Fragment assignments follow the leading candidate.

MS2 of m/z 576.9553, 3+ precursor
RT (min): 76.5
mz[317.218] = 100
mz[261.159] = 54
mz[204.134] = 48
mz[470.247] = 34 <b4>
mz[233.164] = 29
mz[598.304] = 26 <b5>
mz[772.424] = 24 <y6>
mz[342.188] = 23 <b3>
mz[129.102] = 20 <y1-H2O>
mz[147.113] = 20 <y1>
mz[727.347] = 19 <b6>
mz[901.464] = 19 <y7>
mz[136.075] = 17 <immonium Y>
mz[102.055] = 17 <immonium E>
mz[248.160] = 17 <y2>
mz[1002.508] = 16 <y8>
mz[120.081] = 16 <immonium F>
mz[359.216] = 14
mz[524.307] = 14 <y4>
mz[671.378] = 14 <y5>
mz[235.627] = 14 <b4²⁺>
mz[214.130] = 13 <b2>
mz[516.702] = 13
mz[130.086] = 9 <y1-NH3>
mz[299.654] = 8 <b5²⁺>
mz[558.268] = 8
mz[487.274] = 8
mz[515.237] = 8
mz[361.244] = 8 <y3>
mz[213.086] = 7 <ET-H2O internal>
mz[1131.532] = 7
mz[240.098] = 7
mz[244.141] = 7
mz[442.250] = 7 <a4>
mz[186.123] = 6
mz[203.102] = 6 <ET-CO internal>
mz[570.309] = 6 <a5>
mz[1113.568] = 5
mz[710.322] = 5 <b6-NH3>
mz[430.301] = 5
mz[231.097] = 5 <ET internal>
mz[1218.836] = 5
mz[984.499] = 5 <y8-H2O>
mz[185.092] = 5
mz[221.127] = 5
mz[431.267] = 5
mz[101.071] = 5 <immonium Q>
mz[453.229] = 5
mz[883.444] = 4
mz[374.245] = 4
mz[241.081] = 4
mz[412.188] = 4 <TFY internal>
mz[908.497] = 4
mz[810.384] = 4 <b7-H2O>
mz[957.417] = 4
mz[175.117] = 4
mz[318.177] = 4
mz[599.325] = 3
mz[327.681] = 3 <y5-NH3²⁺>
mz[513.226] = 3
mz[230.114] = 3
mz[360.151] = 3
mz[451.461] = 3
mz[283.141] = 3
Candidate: RGQQQETETFYLTK
Certainty: high, 99%
Lower-ranked matches: none in contention
Formula: C75H117N21O26 | Theoretical neutral mass: 1727.8479 Da | Intensity explained: 51% | Bond coverage: 12 of 13 | Observed mass: 1727.844 Da | Stretches of unproven order: R1-G2

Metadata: The sample analysed here came from Homo sapiens. The proteins had been digested by trypsin. Fragmentation used: HCD.